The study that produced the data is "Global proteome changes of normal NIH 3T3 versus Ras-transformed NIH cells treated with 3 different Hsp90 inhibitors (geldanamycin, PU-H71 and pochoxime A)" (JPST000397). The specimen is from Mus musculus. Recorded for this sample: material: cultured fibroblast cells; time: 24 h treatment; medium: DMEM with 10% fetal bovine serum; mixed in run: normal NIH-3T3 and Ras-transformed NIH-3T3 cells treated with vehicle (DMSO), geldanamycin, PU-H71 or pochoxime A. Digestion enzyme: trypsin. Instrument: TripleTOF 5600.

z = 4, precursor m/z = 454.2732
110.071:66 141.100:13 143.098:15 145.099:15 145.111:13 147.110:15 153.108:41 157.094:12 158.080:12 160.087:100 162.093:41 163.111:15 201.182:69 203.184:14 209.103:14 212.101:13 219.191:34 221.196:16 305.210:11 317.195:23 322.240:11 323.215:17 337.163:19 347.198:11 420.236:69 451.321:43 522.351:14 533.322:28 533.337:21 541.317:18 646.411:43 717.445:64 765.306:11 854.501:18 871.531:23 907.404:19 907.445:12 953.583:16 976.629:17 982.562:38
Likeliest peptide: [iTRAQ8plex]-DILAHQVPNAK[iTRAQ8plex]
Probability correct: 99%
Formula: C67[13C]14H136N22[15N]2O22 | Theoretical neutral mass: 1813.0671 Da | Precursor mass error: -1.9 ppm | Share of listed intensity explained: 40% | Protein's organism: Mus musculus | Order not shown by the fragments: P8-N9
Identified fragments: 110.07 is immonium H, 305.21 is whole tag, 337.16 is int. AHQ, 420.24 is b1, 451.32 is y1, 522.35 is y2, 533.32 is b2, 541.32 is b7(2+), 646.41 is b3, 717.45 is b4, 854.50 is b5, 982.56 is b6